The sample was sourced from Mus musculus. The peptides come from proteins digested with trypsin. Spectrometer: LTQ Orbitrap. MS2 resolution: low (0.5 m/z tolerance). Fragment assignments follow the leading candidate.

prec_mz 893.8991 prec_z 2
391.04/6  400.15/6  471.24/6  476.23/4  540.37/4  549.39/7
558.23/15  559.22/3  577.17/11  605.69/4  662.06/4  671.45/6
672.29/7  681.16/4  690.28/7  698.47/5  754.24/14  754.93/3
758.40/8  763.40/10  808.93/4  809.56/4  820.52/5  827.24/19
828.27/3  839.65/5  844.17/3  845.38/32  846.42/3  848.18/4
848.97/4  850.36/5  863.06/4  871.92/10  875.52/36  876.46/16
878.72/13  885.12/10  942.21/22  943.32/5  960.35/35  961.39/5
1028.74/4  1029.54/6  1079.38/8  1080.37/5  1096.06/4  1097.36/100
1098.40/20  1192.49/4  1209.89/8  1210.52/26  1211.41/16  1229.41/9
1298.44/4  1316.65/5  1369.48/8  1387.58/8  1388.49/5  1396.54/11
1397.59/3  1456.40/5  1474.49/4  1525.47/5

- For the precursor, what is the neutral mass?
  The neutral mass is 1785.784 Da, from (m/z − 1.00728) × 2.

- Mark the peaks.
  - y10, 1097.36
- y9, 960.35
- y8, 845.38
- y11, 1210.52
- b7, 942.21
- b6, 827.24
- y5, 558.23
- y12, 1396.54
- b4, 577.17
- y13^2, 763.40
- p-H2O^2, 885.12
- b10, 1229.41
- y7, 758.40
- y10-H2O, 1079.38
- b12, 1387.58
- b12-H2O, 1369.48
- b5, 690.28
- b5-H2O, 672.29
- y3, 400.15
- b3, 391.04
- y4, 471.24
- b11, 1316.65
- y9 iso1, 961.39
- b12 iso1, 1388.49
- b13, 1474.49
- b11-H2O, 1298.44
- y11^2, 605.69
- y11-H2O, 1192.49
- y12 iso1, 1397.59
- y8 iso1, 846.42

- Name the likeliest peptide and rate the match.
  TC[Carbamidomethyl]EWIHDSSLSASC[Carbamidomethyl]K[Label:13C(6)]
Estimated probability: 99%
Runners-up: -

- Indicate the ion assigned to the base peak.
  The peak at m/z 1097.36 is y10: the last 10 residues (HDSSLSASCK), charge 1+.

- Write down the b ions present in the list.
  b3, b4, b5, b6, b7, b10, b11, b12 and b13.

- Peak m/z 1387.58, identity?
  m/z 1387.58 = b12; the first 12 residues (TCEWIHDSSLSA), charge 1+.

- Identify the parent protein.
  Prosaposin (Psap, Q61207), residues 93 to 107.